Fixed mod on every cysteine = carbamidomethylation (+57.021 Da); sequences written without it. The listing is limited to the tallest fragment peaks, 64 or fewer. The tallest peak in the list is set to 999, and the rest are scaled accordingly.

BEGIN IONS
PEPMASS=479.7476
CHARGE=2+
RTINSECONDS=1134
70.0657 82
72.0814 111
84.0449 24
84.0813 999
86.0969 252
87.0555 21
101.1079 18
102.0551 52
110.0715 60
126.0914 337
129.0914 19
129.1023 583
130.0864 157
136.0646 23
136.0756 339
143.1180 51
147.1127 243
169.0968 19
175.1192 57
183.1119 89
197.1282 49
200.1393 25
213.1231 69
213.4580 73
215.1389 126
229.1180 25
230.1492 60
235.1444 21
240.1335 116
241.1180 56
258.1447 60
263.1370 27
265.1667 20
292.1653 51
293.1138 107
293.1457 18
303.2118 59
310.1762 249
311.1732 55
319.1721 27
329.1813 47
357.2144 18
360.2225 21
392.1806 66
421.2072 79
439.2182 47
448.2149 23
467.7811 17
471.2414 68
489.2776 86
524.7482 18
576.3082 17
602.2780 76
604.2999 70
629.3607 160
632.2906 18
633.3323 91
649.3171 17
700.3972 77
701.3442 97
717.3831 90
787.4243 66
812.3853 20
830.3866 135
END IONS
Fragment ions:
m/z 147.11: y1 +K
m/z 310.18: y2 +Y
m/z 439.22: y3 +E
m/z 602.28: y4 +Y
m/z 701.34: y5 +V
m/z 830.39: y6 +E
m/z 258.14: b2 +KE
m/z 357.21: b3 +V
m/z 649.32: b5 +YE
m/z 812.39: b6 +Y
m/z 129.10: y1-H2O
m/z 130.09: y1-NH3
m/z 292.17: y2-H2O
m/z 293.15: y2-NH3
m/z 421.21: y3-H2O
m/z 240.13: b2-H2O
m/z 241.12: b2-NH3
m/z 632.29: b5-NH3
m/z 101.11: a1
m/z 230.15: a2
m/z 471.24: precursor-NH3(2+)
m/z 392.18: internal EVY
m/z 72.08: imm(V)
m/z 84.04: imm(E-H2O)
m/z 84.08: imm(K-NH3)
m/z 102.06: imm(E)
m/z 136.08: imm(Y)
Interpretation: KEVYEYK (confidence 99%)
Formula: C45H67N9O14 | Explained intensity: 60% | Bond coverage: 6 of 6 | Protein's organism: Dreissena polymorpha | Measured neutral mass: 957.481 Da | Order taken from the database: none

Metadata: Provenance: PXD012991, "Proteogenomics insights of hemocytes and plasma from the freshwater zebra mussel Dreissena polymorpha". The sample material stems from Dreissena polymorpha. Enzymatic digestion was performed using trypsin. Mass spectrometer: Q Exactive.